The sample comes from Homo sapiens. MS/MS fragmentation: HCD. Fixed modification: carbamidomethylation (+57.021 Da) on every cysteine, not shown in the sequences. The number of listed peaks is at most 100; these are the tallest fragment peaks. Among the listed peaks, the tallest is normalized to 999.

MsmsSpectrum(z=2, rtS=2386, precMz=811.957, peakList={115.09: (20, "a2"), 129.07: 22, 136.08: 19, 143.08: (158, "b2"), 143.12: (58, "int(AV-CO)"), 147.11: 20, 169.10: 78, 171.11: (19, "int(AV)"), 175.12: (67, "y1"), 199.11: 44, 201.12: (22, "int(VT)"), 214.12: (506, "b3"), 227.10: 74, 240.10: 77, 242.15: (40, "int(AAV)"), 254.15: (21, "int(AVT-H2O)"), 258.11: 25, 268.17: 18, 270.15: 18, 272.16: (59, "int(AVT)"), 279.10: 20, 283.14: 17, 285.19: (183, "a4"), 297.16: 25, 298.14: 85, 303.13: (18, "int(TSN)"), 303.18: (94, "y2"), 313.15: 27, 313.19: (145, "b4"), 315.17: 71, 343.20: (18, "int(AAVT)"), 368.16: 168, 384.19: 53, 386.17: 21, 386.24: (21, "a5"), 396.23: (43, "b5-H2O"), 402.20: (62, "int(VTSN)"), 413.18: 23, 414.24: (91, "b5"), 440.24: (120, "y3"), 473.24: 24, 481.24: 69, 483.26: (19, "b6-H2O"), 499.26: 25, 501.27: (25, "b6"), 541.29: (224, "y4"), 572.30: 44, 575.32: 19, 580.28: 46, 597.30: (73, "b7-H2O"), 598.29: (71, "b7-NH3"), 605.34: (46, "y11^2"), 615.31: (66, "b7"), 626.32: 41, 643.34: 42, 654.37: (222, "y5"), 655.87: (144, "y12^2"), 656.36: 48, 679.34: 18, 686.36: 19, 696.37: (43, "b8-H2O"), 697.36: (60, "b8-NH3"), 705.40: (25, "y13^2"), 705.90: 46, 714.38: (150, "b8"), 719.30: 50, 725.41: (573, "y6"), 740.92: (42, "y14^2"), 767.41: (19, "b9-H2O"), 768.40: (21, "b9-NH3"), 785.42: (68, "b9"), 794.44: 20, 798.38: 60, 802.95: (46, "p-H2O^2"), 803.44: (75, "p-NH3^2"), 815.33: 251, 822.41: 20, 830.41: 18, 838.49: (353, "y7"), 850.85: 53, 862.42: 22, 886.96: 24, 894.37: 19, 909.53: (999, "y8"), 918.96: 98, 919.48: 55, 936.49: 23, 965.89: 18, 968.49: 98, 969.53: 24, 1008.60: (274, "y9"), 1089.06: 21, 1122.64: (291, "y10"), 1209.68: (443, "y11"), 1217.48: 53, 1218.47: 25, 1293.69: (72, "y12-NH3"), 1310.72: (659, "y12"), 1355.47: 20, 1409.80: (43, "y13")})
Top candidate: AAAVTSNVAIALTHQR
P(correct): 99%
Modifications: none
Monoisotopic mass: 1621.8900 Da
Protein match: Potassium/sodium hyperpolarization-activated cyclic nucleotide-gated channel 3 (HCN3, Q9P1Z3)
Observed mass: 1621.899 Da